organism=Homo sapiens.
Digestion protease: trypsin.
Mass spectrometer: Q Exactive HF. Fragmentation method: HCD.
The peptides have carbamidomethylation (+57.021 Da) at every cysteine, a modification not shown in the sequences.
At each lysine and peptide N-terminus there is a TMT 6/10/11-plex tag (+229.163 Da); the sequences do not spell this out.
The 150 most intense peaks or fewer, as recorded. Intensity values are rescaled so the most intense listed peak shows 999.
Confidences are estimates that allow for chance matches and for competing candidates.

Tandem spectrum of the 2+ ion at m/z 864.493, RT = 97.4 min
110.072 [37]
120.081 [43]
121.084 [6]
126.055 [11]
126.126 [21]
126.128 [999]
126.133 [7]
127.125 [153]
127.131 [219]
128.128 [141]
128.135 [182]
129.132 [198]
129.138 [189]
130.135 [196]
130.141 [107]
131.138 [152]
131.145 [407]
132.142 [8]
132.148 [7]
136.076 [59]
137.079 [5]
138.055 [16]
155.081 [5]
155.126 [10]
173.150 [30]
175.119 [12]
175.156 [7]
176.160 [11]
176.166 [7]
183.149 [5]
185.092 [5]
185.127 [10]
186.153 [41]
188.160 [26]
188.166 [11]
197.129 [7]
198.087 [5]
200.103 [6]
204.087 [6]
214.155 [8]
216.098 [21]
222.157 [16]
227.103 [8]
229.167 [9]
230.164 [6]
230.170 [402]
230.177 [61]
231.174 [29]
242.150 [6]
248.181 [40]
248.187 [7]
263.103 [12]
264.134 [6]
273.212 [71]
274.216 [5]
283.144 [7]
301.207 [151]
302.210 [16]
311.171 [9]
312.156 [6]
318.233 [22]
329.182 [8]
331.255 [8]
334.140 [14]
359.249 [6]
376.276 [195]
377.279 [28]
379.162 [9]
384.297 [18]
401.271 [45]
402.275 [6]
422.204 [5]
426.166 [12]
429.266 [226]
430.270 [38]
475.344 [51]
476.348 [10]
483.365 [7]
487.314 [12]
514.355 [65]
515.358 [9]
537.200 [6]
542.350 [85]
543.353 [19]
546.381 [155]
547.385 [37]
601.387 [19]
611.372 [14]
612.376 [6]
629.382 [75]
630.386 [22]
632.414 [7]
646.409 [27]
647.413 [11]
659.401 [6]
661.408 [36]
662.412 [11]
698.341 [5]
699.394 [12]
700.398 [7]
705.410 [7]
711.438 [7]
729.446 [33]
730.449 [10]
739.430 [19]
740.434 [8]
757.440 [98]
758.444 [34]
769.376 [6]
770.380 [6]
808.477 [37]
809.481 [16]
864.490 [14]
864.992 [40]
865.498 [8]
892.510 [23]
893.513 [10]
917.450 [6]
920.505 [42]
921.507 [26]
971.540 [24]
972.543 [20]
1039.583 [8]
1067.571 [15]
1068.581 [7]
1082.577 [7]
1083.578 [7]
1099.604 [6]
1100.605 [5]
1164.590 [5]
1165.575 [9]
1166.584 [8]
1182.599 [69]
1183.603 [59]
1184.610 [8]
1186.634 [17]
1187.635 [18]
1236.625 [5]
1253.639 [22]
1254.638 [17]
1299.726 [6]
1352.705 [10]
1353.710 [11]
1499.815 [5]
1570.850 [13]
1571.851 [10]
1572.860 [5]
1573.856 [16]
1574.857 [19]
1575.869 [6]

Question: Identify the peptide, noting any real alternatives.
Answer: AQLSQYFDAVK
Chance of being right: 99%

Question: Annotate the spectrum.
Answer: 126.13 [reporter ion]; 131.15 [reporter ion]; 230.17 [cleaved tag]; 429.27 [b2]; 127.13 [reporter ion]; 129.13 [reporter ion]; 130.14 [reporter ion]; 376.28 [y1]; 129.14 [reporter ion]; 128.14 [reporter ion]; 546.38 [y3]; 127.13 [reporter ion]; 131.14 [reporter ion]; 301.21 [b1]; 128.13 [reporter ion]; 130.14 [reporter ion]; 757.44 [b5]; 542.35 [b3]; 629.38 [b4]; 273.21 [a1]; 1182.60 [b8]; 514.36 [a3]; 136.08 [imm Y]; 1183.60 [b8 isotope]; 475.34 [y2]; 401.27 [a2]; 120.08 [imm F]; 920.51 [b6]; 430.27 [b2 isotope]; 547.39 [y3 isotope]; 808.48 [y5]; 661.41 [y4]; 758.44 [b5 isotope]; 729.45 [a5]; 231.17 [cleaved tag isotope]; 377.28 [y1 isotope]; 921.51 [b6 isotope]; 971.54 [y6]; 892.51 [a6]; 630.39 [b4 isotope]; 1253.64 [b9]; 126.13 [reporter ion]; 216.10 [int. SQ]; 972.54 [y6 isotope]; 543.35 [b3 isotope]; 739.43 [b5-H2O]; 601.39 [a4]; 1187.64 [y8 isotope]; 1186.63 [y8]; 1254.64 [b9 isotope]; 302.21 [b1 isotope]; 809.48 [y5 isotope]; 1067.57 [b7]; 864.49 [precursor²⁺]; 611.37 [b4-H2O]; 334.14 [int. FDA]; 426.17 [int. YFD]; 263.10 [int. FD]; 1353.71 [b10 isotope]; 662.41 [y4 isotope]; 476.35 [y2 isotope]; 893.51 [a6 isotope]; 1352.71 [b10]; 730.45 [a5 isotope]; 311.17 [int. QLS-H2O]; 515.36 [a3 isotope]; 1165.58 [b8-NH3]; 379.16 [int. SQY]; 740.43 [b5-H2O isotope]; 1166.58 [b8-NH3 isotope]; 132.14 [reporter ion isotope]; 1184.61 [b8 2nd isotope]; 214.16 [int. QL-CO]; 329.18 [int. QLS]; 1039.58 [a7]; 1082.58 [y7-NH3]; 1068.58 [b7 isotope]; 126.13 [reporter ion]; 132.15 [reporter ion isotope]; 1083.58 [y7-NH3 isotope]; 359.25 [y1-NH3]; 402.28 [a2 isotope]; 1099.60 [y7]; 1299.73 [y9]; 612.38 [b4-H2O isotope]; 121.08 [imm F isotope]; 242.15 [int. QL]; 137.08 [imm Y isotope]; 274.22 [a1 isotope]; 198.09 [int. SQ-H2O]; 1164.59 [b8-H2O]; 1100.61 [y7 isotope]

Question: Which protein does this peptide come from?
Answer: WW domain-binding protein 11 (WBP11, Q9Y2W2), residues 119 to 129.